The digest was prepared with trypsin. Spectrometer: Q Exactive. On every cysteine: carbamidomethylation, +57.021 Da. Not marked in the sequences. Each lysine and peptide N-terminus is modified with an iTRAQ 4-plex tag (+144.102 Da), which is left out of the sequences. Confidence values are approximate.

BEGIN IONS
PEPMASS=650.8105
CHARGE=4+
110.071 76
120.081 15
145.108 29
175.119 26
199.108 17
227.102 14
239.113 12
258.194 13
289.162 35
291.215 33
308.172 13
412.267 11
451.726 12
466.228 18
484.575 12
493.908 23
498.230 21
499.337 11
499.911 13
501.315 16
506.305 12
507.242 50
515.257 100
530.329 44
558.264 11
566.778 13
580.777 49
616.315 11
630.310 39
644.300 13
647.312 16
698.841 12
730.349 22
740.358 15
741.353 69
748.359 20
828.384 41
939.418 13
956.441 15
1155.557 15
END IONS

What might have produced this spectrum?
NETSATHQFVHTFQSPEPENR
Certainty: 0.99

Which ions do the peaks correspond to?
110.071 Imm-H; 120.081 Imm-F; 145.108 cleaved tag; 175.119 y1; 199.108 internal PE-CO; 227.102 internal PE; 239.113 internal TH; 289.162 y2; 466.228 b11^3+; 498.230 y4-NH3; 499.911 b12^3+; 507.242 b8^2+; 515.257 y4; 558.264 b4-H2O; 580.777 b9^2+; 630.310 b10^2+; 644.300 y5; 647.312 b5; 698.841 b11^2+; 730.349 b6-H2O; 740.358 b12-H2O^2+; 741.353 y6; 748.359 b6; 828.384 y7; 939.418 y8-NH3; 956.441 y8